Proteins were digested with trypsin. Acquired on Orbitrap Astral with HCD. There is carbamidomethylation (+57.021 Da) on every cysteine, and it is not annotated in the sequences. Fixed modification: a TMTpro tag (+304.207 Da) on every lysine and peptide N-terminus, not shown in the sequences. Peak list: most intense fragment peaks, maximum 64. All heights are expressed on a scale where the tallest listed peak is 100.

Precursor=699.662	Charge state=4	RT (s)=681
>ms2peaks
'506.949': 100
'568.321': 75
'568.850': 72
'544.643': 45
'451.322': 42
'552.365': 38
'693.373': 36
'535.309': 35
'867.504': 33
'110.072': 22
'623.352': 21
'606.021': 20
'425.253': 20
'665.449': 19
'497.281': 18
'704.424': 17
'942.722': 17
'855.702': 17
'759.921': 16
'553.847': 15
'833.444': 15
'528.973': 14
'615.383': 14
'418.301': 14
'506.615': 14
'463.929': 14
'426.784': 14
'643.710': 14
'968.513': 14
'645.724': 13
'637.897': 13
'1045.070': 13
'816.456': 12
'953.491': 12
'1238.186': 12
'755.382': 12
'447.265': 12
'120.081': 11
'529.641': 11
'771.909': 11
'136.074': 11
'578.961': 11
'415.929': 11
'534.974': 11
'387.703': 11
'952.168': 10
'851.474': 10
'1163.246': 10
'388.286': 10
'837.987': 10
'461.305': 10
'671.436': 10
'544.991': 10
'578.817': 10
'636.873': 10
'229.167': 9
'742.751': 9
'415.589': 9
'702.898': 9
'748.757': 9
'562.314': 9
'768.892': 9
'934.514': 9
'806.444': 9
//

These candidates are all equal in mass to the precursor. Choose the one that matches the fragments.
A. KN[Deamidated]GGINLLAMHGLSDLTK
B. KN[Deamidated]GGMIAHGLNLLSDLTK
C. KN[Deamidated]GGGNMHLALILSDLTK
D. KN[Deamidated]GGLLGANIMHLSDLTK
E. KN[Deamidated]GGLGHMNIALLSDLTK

KN[Deamidated]GGLGHMNIALLSDLTK, choice E. Matched b and y ions: 9 for A, 8 for B, 10 for C, 7 for D and 15 for E.

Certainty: 0.90
Identified fragments: 451.322 y1+ | 552.365 y2+ | 665.449 y3+ | 867.504 y5+ | 568.850 b6++ | 425.253 b7+++ | 702.898 b8++ | 759.921 b9++ | 506.949 b9+++ | 816.456 b10++ | 544.643 b10+++ | 568.321 b11+++ | 606.021 b12+++ | 643.710 b13+++ | 748.757 b16+++ | 110.072 H immonium